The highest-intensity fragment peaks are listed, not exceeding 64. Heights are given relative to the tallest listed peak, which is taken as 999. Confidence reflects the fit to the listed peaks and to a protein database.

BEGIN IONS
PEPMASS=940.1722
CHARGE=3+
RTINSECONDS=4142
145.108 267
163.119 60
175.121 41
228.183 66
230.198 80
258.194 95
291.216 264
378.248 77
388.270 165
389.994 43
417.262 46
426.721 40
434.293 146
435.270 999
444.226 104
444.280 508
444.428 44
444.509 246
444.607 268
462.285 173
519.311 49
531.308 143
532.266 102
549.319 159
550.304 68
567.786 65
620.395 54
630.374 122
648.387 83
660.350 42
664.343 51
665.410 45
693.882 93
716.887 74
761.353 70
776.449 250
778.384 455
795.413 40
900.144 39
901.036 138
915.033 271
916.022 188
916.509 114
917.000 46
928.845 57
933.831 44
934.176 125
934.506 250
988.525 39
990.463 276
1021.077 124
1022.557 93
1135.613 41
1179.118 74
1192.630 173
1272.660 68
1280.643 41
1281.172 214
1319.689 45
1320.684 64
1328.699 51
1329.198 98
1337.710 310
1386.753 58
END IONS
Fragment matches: 291.22 y1 +K[iTRAQ4plex] | 378.25 y2 +S | 435.27 y3 +G | 550.30 y4 +D | 664.34 y5 +N | 778.38 y6 +N | 990.46 y8 +PD | 1319.69 y10 +GK[iTRAQ4plex] | 660.35 y10 2+ | 716.89 y11 2+ +L | 1135.61 y18 2+ | 1179.12 y19 2+ +S | 1281.17 y21 2+ +GF | 258.19 b1 +[iTRAQ4plex]-I | 462.29 b3 +GF | 549.32 b4 +S | 648.39 b5 +V | 776.45 b6 +Q | 988.53 b8 +PD | 1386.75 b11 +RLE | 693.88 b11 2+ | 915.03 b14 2+ +LGK[iTRAQ4plex] | 1021.08 b16 2+ +PD | 1192.63 b19 2+ +NND | 417.26 y3-H2O | 761.35 y6-NH3 | 1272.66 y21-NH3 2+ | 531.31 b4-H2O | 630.37 b5-H2O | 230.20 a1 | 434.29 a3 | 620.40 a5 | 934.18 prec-H2O 3+ | 934.51 prec-NH3 3+ | 145.11 whole tag | 1320.68 y10 isotope
Proposed peptide: [iTRAQ4plex]-IGFSVQPDRLELGK[iTRAQ4plex]PDNNDGSK[iTRAQ4plex]
Match probability: 99%
Mods: an iTRAQ 4-plex tag on the N-terminus, an iTRAQ 4-plex tag on K14 and an iTRAQ 4-plex tag on K22 | Mass error: -1.4 ppm | Explained intensity: 64% | Bond coverage: 15 of 21 | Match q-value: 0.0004 | Protein's organism: Homo sapiens | Residues the ladder does not order: G2-F3, P7-D8, R9-E11, G13-K14, P15-D16

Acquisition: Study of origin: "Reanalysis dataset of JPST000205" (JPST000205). Organism(s): Homo sapiens. Sample details: strain: HCT116; material: cells; health: colorectal cancer; itraq mix: metastatic clone (116, 117) vs non-metastatic parent clone (114, 115). Digestion protease: trypsin. Instrument | LTQ Orbitrap Velos.